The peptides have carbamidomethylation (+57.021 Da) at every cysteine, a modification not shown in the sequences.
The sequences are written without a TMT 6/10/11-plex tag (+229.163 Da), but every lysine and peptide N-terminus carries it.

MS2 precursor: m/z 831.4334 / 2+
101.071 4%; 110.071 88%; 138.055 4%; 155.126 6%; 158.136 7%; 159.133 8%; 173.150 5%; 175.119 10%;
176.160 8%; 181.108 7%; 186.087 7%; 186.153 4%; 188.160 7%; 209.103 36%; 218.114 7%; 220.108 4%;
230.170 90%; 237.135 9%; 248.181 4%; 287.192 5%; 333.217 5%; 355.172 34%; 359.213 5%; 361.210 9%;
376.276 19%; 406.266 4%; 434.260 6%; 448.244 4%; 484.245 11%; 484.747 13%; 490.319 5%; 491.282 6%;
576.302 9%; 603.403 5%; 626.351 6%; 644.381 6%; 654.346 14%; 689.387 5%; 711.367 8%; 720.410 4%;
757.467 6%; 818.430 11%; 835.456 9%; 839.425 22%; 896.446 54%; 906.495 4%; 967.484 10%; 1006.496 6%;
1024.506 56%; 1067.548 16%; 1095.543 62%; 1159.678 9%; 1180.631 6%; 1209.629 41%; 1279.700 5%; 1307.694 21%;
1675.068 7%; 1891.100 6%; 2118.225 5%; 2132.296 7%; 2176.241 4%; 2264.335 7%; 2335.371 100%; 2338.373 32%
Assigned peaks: {"immonium Q": 101.071, "immonium H": 110.071, "int(HA-CO)": 181.108, "int(GQ)": 186.087, "int(HA)": 209.103, "y2+": 218.114, "intact tag": 230.170, "int(VH)": 237.135, "b1+": 287.192, "y3+": 355.172, "a2+": 406.266, "b2+": 434.260, "b3+": 491.282, "a4+": 626.351, "b4+": 654.346, "b5+": 711.367, "b6+": 839.425, "b7+": 896.446, "b8+": 967.484, "b9-H2O+": 1006.496, "b9+": 1024.506, "a10+": 1067.548, "b10+": 1095.543, "a12+": 1279.700, "b12+": 1307.694}
Interpretation: GFGYGQGAGALVHAQ (confidence 99%)
Mods: only the fixed ones | Chemical formula: C72[13C]4H113N20[15N]O21 | Calculated monoisotopic mass: 1660.8524 Da | Matched intensity: 58% | Bonds covered: 12 of 14 | Source protein: Cysteine and glycine-rich protein 2 (CSRP2, Q16527) | Location: 179-193 | Species: Homo sapiens | Order taken from the database: L11-V12, A14-Q15

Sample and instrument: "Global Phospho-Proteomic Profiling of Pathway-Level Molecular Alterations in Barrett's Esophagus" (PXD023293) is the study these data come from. organism=Homo sapiens. Digested with trypsin. Mass spectrometer used: Q Exactive HF-X. Note that fragments of known charge are reported as if singly charged.